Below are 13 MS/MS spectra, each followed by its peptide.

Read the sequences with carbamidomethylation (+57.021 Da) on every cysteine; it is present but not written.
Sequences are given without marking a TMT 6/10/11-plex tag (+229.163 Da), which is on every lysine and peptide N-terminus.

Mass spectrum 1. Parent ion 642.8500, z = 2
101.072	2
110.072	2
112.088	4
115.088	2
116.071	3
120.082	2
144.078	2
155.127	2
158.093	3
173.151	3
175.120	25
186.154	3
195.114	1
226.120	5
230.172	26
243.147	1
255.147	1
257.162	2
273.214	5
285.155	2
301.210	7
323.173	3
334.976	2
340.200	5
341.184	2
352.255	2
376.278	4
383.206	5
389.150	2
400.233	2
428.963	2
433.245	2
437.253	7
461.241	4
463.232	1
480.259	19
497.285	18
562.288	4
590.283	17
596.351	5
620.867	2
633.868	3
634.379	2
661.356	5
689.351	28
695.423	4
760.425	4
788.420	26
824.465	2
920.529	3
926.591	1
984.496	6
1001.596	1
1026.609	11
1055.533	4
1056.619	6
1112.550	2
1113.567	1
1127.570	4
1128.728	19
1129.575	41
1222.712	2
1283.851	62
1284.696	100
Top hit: ACEVVPPQR
Posterior probability: 0.99
Peak assignments: [(1284.696, "parent"), (689.351, "b4"), (788.420, "b5"), (230.172, "tag ion"), (175.120, "y1"), (480.259, "y4-NH3"), (497.285, "y4"), (590.283, "b3"), (301.210, "b1"), (984.496, "y8"), (596.351, "y5"), (383.206, "y3-NH3"), (661.356, "a4"), (273.214, "a1"), (112.088, "R-NH3 immonium"), (695.423, "y6"), (562.288, "a3"), (461.241, "b2"), (760.425, "a5"), (158.093, "y1-NH3"), (323.173, "int PPQ"), (824.465, "y7"), (433.245, "a2"), (101.072, "Q immonium"), (400.233, "y3"), (389.150, "int CEV")]

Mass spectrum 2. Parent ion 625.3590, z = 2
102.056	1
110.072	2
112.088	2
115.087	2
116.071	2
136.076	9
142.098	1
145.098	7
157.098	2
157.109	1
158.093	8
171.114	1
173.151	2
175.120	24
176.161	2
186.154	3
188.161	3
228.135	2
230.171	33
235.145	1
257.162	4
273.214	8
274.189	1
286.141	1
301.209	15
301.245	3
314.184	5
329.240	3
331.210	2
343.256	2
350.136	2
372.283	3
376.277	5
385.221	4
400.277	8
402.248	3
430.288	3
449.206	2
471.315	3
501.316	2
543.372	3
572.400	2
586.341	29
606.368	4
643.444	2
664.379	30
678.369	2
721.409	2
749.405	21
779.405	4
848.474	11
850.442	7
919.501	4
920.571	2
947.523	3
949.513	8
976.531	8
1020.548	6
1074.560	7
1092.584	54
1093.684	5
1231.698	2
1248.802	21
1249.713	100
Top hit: AVADYVAGVR
Posterior probability: 0.99
Peak assignments: [(1249.713, "parent"), (230.171, "tag ion"), (664.379, "y6"), (586.341, "b4"), (175.120, "y1"), (749.405, "b5"), (301.209, "b1"), (848.474, "b6"), (136.076, "Y immonium"), (273.214, "a1"), (976.531, "b8"), (158.093, "y1-NH3"), (949.513, "y9"), (400.277, "b2"), (850.442, "y8"), (314.184, "y3-NH3"), (385.221, "y4-NH3"), (257.162, "y2-NH3"), (779.405, "y7"), (372.283, "a2"), (471.315, "b3"), (402.248, "y4"), (112.088, "R-NH3 immonium"), (721.409, "a5"), (331.210, "y3"), (501.316, "y5"), (350.136, "int ADY"), (157.098, "int GV"), (449.206, "int VADY"), (228.135, "int VAG"), (286.141, "int VAD"), (171.114, "int VA"), (274.189, "y2"), (157.109, "y1-H2O")]

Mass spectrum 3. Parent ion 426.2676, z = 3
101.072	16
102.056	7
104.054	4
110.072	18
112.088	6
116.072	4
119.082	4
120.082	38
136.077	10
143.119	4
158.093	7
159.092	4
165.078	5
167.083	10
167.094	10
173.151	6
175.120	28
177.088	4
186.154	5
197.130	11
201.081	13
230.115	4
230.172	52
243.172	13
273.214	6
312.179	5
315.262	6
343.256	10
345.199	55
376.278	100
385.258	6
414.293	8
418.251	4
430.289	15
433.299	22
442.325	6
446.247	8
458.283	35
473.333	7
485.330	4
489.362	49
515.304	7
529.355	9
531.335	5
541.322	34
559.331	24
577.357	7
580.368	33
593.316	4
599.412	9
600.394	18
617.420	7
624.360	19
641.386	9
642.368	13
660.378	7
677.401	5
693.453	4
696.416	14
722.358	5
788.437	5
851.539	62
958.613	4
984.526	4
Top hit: DLTTQLK
Posterior probability: 0.99
Peak assignments: [(376.278, "y1"), (345.199, "b1"), (230.172, "tag ion"), (489.362, "y2"), (458.283, "b2"), (541.322, "b3-H2O"), (559.331, "b3"), (600.394, "y3-NH3"), (101.072, "Q immonium"), (430.289, "a2"), (642.368, "b4-H2O"), (599.412, "y3-H2O"), (660.378, "b4"), (617.420, "y3"), (531.335, "a3"), (788.437, "b5")]

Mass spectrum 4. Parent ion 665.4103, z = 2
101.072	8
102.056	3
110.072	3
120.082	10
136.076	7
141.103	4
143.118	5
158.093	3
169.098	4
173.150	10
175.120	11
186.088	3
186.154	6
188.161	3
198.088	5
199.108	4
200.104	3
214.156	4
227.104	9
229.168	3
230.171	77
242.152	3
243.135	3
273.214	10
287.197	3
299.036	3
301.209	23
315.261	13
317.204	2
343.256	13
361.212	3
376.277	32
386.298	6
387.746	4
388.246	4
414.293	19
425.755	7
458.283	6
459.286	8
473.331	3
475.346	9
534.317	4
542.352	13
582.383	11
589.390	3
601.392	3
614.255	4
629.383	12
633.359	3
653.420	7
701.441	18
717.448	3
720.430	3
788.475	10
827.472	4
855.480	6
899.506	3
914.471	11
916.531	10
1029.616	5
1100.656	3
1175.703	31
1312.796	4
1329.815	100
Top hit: AIQSPEVK
Posterior probability: 0.99
Peak assignments: [(1329.815, "parent"), (230.171, "tag ion"), (376.277, "y1"), (301.209, "b1"), (414.293, "b2"), (701.441, "y4"), (542.352, "b3"), (629.383, "b4"), (916.531, "y6"), (273.214, "a1"), (788.475, "y5"), (475.346, "y2"), (101.072, "Q immonium"), (386.298, "a2"), (855.480, "b6"), (1029.616, "y7"), (601.392, "a4"), (102.056, "E immonium"), (899.506, "y6-NH3")]

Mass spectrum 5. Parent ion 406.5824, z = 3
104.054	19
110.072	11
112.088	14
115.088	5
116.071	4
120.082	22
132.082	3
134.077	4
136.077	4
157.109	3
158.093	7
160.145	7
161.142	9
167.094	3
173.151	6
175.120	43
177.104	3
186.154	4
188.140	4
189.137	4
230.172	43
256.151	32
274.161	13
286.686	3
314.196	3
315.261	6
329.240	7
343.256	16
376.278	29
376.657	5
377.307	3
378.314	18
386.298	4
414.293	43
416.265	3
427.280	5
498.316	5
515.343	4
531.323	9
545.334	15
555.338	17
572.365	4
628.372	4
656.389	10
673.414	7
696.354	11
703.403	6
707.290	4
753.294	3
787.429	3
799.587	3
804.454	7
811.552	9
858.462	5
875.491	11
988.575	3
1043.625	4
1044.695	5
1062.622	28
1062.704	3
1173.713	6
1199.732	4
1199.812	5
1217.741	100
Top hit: LAMTGAIRR
Posterior probability: 0.99
Peak assignments: [(1217.741, "parent"), (414.293, "b2"), (230.172, "tag ion"), (175.120, "y1"), (104.054, "M immonium"), (555.338, "y5-NH3"), (343.256, "b1"), (545.334, "b3"), (112.088, "R-NH3 immonium"), (875.491, "y8"), (656.389, "y6-NH3"), (673.414, "y6"), (158.093, "y1-NH3"), (804.454, "y7"), (315.261, "a1"), (703.403, "b5"), (427.280, "y3-NH3"), (858.462, "y8-NH3"), (498.316, "y4-NH3"), (386.298, "a2"), (515.343, "y4"), (628.372, "b4-H2O"), (572.365, "y5"), (1043.625, "b8"), (286.686, "y5++"), (787.429, "y7-NH3"), (314.196, "y2-NH3"), (157.109, "y1-H2O")]

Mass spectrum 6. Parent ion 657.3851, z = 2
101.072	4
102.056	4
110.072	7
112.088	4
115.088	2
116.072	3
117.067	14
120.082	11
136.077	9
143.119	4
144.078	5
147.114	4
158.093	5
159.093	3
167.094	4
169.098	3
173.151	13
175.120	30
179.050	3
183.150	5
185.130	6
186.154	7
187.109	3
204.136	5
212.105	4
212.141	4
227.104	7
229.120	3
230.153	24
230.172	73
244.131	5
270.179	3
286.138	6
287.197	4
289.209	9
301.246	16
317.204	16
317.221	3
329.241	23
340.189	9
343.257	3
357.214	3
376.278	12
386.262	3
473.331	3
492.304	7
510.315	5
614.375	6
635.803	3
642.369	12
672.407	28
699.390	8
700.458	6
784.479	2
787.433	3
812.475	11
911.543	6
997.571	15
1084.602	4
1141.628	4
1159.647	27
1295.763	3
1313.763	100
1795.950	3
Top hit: SPIDGLVVER
Posterior probability: 0.99
Peak assignments: [(1313.763, "parent"), (230.172, "tag ion"), (175.120, "y1"), (672.407, "y6"), (317.204, "b1"), (997.571, "y9"), (642.369, "b4"), (812.475, "b6"), (289.209, "a1"), (699.390, "b5"), (911.543, "b7"), (614.375, "a4"), (158.093, "y1-NH3"), (102.056, "E immonium"), (112.088, "R-NH3 immonium"), (386.262, "a2"), (787.433, "y7"), (784.479, "a6")]

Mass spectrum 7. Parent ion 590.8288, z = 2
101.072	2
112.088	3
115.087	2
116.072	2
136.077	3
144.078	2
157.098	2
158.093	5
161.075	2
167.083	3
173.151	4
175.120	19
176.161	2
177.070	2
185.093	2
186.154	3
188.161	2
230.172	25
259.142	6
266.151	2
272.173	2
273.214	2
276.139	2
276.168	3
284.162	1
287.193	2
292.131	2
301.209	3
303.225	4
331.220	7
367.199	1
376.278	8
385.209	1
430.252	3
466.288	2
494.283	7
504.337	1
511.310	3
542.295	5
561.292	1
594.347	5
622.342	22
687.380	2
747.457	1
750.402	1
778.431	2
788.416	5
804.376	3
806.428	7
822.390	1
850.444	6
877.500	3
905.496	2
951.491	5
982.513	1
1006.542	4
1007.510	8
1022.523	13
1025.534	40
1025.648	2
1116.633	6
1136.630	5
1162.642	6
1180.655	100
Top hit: TYQPSVTR
Posterior probability: 0.99
Peak assignments: [(1180.655, "parent"), (230.172, "tag ion"), (622.342, "b3"), (175.120, "y1"), (331.220, "b1"), (806.428, "b5"), (494.283, "b2"), (850.444, "y7"), (259.142, "y2-NH3"), (542.295, "y5-NH3"), (158.093, "y1-NH3"), (594.347, "a3"), (788.416, "b5-H2O"), (303.225, "a1"), (1006.542, "b7"), (136.077, "Y immonium"), (877.500, "a6"), (276.168, "y2"), (112.088, "R-NH3 immonium"), (905.496, "b6"), (687.380, "y6"), (466.288, "a2"), (266.151, "int PSV-H2O"), (778.431, "a5"), (101.072, "Q immonium"), (284.162, "int PSV"), (385.209, "int PSVT")]

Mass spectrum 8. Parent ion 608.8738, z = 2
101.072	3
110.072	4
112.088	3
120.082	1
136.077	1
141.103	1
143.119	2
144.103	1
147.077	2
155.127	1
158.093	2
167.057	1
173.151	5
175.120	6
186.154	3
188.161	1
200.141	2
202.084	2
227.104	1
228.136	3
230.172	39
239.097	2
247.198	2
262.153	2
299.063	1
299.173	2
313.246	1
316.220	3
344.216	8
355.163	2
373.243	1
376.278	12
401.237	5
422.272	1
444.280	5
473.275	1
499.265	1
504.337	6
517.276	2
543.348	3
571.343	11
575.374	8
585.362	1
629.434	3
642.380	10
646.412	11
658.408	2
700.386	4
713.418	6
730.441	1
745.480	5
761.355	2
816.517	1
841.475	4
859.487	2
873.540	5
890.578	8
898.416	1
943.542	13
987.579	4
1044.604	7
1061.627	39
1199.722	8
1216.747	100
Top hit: NGAVAAQK
Posterior probability: 0.99
Peak assignments: [(1216.747, "parent"), (230.172, "tag ion"), (376.278, "y1"), (571.343, "b4"), (646.412, "y4"), (642.380, "b5"), (344.216, "b1"), (575.374, "y3"), (713.418, "b6"), (504.337, "y2"), (745.480, "y5"), (401.237, "b2"), (873.540, "y7"), (444.280, "a3"), (841.475, "b7"), (543.348, "a4"), (316.220, "a1"), (228.136, "int GAV"), (101.072, "Q immonium"), (299.173, "int GAVA"), (816.517, "y6"), (373.243, "y5++")]

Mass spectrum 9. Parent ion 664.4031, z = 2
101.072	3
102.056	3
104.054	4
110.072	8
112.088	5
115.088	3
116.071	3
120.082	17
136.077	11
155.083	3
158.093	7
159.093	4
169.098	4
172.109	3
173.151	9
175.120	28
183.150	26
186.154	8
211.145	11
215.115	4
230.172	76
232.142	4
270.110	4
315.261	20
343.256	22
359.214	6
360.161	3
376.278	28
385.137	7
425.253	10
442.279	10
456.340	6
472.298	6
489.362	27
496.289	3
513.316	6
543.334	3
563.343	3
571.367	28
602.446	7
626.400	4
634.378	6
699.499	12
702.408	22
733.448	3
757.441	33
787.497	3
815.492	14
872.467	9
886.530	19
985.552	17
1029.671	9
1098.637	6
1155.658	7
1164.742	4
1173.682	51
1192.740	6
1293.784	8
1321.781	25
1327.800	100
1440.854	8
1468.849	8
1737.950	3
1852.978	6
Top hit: IIDMIAPIGR
Posterior probability: 0.99
Peak assignments: [(1327.800, "parent"), (230.172, "tag ion"), (757.441, "y7"), (175.120, "y1"), (571.367, "b3"), (343.256, "b1"), (702.408, "b4"), (315.261, "a1"), (886.530, "b6"), (985.552, "y9"), (815.492, "b5"), (425.253, "y4-NH3"), (442.279, "y4"), (872.467, "y8"), (158.093, "y1-NH3"), (456.340, "b2"), (513.316, "y5"), (112.088, "R-NH3 immonium"), (232.142, "y2"), (215.115, "y2-NH3"), (104.054, "M immonium"), (626.400, "y6"), (496.289, "y5-NH3"), (360.161, "int IDM"), (787.497, "a5")]

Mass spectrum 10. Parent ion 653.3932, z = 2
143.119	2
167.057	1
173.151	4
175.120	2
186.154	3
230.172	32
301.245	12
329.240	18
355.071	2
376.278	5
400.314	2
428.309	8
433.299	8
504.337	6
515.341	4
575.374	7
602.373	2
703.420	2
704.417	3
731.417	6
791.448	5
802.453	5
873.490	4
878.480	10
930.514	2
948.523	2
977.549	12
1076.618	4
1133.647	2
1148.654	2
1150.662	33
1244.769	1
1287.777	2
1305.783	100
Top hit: VVSSEAAGK
Posterior probability: 0.99
Peak assignments: [(1305.783, "parent"), (230.172, "tag ion"), (329.240, "b1"), (301.245, "a1"), (977.549, "y8"), (878.480, "y7"), (428.309, "b2"), (433.299, "y2"), (575.374, "y4"), (731.417, "b5"), (504.337, "y3"), (802.453, "b6"), (791.448, "y6"), (376.278, "y1"), (515.341, "b3"), (873.490, "b7"), (704.417, "y5"), (602.373, "b4"), (400.314, "a2"), (703.420, "a5"), (930.514, "b8")]

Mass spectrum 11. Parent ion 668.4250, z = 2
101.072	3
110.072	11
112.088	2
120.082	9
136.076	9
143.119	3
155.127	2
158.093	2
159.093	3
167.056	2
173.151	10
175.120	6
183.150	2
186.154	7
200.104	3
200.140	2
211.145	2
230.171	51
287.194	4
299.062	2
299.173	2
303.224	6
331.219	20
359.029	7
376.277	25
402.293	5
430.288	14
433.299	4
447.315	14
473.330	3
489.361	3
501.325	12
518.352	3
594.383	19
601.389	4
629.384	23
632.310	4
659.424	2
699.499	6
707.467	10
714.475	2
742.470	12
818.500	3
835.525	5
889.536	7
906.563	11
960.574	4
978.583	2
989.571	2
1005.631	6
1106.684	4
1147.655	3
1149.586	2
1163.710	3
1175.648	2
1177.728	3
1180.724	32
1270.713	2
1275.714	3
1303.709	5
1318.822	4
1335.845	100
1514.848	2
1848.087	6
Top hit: TVAQIFAK
Posterior probability: 0.99
Peak assignments: [(1335.845, "parent"), (230.171, "tag ion"), (376.277, "y1"), (629.384, "b4"), (331.219, "b1"), (594.383, "y3"), (447.315, "y2"), (430.288, "b2"), (501.325, "b3"), (742.470, "b5"), (906.563, "y6"), (707.467, "y4"), (120.082, "F immonium"), (889.536, "b6"), (303.224, "a1"), (1005.631, "y7"), (402.293, "a2"), (835.525, "y5"), (601.389, "a4"), (960.574, "b7"), (101.072, "Q immonium"), (818.500, "y5-NH3"), (473.330, "a3"), (714.475, "a5"), (659.424, "parent-H2O++"), (299.173, "int VAQ")]

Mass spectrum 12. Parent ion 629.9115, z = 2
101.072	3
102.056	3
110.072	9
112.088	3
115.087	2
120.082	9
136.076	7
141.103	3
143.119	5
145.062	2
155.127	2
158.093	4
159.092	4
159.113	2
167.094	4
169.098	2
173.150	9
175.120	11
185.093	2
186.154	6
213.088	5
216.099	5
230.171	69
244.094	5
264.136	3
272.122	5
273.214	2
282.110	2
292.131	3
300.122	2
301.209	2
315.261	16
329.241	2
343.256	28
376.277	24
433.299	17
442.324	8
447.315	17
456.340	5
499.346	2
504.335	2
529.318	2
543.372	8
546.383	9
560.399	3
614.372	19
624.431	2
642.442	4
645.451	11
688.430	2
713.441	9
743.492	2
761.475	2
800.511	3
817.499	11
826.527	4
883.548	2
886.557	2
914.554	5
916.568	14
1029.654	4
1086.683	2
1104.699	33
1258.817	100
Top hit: IVGDVIGK
Posterior probability: 0.99
Peak assignments: [(1258.817, "parent"), (230.171, "tag ion"), (343.256, "b1"), (376.277, "y1"), (614.372, "b4"), (433.299, "y2"), (315.261, "a1"), (916.568, "y7"), (817.499, "y6"), (645.451, "y4"), (546.383, "y3"), (713.441, "b5"), (442.324, "b2"), (826.527, "b6"), (499.346, "b3"), (883.548, "b7")]

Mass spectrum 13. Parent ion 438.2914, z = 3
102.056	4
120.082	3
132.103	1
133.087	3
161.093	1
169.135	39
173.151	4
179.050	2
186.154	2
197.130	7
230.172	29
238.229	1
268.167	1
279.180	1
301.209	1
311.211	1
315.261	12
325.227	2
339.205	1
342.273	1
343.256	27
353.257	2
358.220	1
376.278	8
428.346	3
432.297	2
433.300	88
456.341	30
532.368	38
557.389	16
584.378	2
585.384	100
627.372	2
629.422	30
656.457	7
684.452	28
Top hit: ILEVPVGK
Posterior probability: 0.99
Peak assignments: [(585.384, "b3"), (433.300, "y2"), (169.135, "int VP-CO"), (532.368, "y3"), (456.341, "b2"), (629.422, "y4"), (230.172, "tag ion"), (684.452, "b4"), (343.256, "b1"), (557.389, "a3"), (315.261, "a1"), (376.278, "y1"), (197.130, "int VP"), (656.457, "a4"), (102.056, "E immonium"), (428.346, "a2")]

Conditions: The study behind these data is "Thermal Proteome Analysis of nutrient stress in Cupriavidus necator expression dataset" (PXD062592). The specimen is from Cupriavidus necator H16. Digestion enzyme: trypsin. Instrument | Q Exactive. Processing: isotope clusters collapsed and converted to charge 1; other peaks left as measured.